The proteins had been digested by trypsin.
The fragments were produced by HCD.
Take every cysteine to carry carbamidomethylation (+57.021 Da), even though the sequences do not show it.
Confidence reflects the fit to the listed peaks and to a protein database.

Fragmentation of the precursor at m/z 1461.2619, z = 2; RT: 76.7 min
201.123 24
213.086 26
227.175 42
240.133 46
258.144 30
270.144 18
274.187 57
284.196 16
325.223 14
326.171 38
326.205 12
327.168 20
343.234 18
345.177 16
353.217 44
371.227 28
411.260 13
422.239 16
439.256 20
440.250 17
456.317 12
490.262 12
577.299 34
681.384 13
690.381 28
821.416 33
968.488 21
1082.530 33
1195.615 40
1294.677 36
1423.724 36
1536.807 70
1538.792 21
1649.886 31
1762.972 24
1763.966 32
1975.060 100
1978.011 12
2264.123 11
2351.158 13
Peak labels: y2 274.19, y4 490.26, y5 577.30, y6 690.38, y7 821.42, y8 968.49, y9 1082.53, y10 1195.62, y11 1294.68, y12 1423.72, y13 1536.81, y14 1649.89, y15 1762.97, y17 1975.06, y20 2264.12, y21 2351.16, b2 227.18, b3 284.20, b4 371.23, b4-H2O 353.22, a4 343.23, int(SL) 201.12, int(DP) 213.09, int(LGS-H2O) 240.13, int(LGS) 258.14, int(PDL) 326.17, int(GSLS) 345.18, int(PDLI) 439.26, int(PDLILE) 681.38, y15 isotope 1763.97
Sequence: ILGSLSSSSDPDLILEVLNFMLSSEVR (prob. 99%)
Chemical formula: C128H213N31O44S
Intensity explained: 86%
Measured neutral mass: 2920.509 Da
Order not shown by the fragments: L5-S6, S8-D10, P11-D12, S24-E25, V26-R27